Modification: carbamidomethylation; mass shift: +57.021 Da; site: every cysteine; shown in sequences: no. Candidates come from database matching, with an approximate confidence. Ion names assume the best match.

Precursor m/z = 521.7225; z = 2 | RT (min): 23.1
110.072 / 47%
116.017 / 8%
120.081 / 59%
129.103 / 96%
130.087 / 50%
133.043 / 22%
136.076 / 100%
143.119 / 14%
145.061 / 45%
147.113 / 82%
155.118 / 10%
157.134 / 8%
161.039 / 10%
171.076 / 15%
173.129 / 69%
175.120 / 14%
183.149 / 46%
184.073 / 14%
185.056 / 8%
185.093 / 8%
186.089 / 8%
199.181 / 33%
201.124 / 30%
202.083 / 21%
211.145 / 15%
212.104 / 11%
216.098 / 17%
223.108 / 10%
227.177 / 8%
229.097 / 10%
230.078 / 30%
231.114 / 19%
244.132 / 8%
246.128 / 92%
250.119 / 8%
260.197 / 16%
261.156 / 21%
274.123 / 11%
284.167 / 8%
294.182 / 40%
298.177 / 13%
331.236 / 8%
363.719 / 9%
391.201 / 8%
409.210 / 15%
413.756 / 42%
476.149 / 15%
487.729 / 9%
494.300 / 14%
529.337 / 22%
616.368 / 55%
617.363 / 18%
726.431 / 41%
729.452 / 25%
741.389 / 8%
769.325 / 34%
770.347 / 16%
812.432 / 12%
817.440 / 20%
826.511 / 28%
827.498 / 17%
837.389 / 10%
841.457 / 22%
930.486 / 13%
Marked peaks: y1 +K (147.11), y2 +F (294.18), y3 +D (409.21), y6 +NDM (769.33), b2 +CI (274.12), y1-H2O (129.10), y1-NH3 (130.09), y3-H2O (391.20), a1 (133.04), a2 (246.13), NDMD internal (476.15), imm. F (120.08)
Proposed peptide: CINDMDFK (98%)
Modifications: only the fixed ones
Chemical formula: C43H67N11O15S2
Precursor mass error: +4.3 ppm
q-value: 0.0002
Precursor neutral mass: 1041.430 Da
Probable second peptide in the scan: SGAPISPVSVK, charge 2, m/z 521.30; its peaks: b2 (145.06), b3 (216.10), y5 (529.34), y6 (616.37), y7 (729.45), y8 (826.51)

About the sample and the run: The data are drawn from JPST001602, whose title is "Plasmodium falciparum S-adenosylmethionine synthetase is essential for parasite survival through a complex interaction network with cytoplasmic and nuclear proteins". Sample details: organism: Plasmodium falciparum; strain: NF54; extract: streptavidin pull-down of biotinylated proteins; method: nanoLC-MS/MS Orbitrap Exploris 480 DDA positive mode. Digestion was done with trypsin. Fragmentation type: HCD.